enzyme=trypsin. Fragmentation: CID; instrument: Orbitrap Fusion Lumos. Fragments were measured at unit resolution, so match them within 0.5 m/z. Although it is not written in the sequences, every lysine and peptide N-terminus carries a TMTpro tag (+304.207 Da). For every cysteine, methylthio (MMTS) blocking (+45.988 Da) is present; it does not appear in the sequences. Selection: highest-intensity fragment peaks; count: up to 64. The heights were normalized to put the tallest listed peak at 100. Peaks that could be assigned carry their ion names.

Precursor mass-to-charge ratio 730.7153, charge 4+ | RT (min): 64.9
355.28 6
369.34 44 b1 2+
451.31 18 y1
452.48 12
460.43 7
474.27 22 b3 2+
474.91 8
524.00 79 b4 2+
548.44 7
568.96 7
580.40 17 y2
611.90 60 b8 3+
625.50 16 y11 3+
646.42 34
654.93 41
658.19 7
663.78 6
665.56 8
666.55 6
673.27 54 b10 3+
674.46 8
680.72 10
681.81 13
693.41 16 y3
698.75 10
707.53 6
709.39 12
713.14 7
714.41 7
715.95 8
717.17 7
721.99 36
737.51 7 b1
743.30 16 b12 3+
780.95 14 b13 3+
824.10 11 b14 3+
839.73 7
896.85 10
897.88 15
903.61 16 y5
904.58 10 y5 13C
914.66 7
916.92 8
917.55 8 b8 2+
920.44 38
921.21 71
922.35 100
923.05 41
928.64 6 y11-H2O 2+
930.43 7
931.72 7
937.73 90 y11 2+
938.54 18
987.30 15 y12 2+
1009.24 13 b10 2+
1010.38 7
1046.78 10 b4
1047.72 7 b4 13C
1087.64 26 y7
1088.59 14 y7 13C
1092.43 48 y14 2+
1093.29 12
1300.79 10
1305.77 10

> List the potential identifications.
  KPIVPQKEPSPLLEK: 99%

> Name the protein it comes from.
Protein polybromo-1 (PBRM1, Q86U86), residues 1293 to 1307.

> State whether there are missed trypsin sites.
1 altogether: after K7.